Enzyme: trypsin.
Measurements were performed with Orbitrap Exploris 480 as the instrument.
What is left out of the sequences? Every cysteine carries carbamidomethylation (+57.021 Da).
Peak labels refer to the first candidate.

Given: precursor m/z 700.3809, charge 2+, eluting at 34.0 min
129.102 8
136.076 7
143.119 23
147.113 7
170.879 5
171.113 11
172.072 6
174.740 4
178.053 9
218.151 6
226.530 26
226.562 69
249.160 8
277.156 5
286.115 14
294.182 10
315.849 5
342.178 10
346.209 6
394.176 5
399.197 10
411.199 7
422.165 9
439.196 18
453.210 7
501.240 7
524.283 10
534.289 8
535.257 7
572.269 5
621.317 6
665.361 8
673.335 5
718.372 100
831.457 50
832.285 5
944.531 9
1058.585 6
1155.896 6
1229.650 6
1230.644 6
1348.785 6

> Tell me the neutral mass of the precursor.
The neutral mass is 1398.747 Da, from (m/z − 1.00728) × 2.

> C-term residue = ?
Lysine, written K.

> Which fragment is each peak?
147.11 y1 +K, 218.15 y2 +A, 346.21 y4 +GA, 534.29 y6 +ST, 621.32 y7 +S, 718.37 y8 +P, 831.46 y9 +I, 1058.59 y11 +NI, 1229.65 y13 +GN, 171.11 b2 +AV, 342.18 b4 +GN, 129.10 y1-18, 439.20 b5-17, 665.36 b7-17, 143.12 a2, 172.07 internal-GN, 286.12 internal-GNN, 399.20 internal-GNNI, 1230.64 y13 iso1

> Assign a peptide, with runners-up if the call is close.
- AVGNNIIPSSTGAAK 99%

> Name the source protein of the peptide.
Glyceraldehyde-3-phosphate dehydrogenase (DAEQUDRAFT_728352, A0A165PDQ6, Daedalea quercina), residues 200 to 214 (shared; other genes: 1).

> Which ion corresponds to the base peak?
m/z 718.372: y8, the last 8 residues (PSSTGAAK), charge 1+.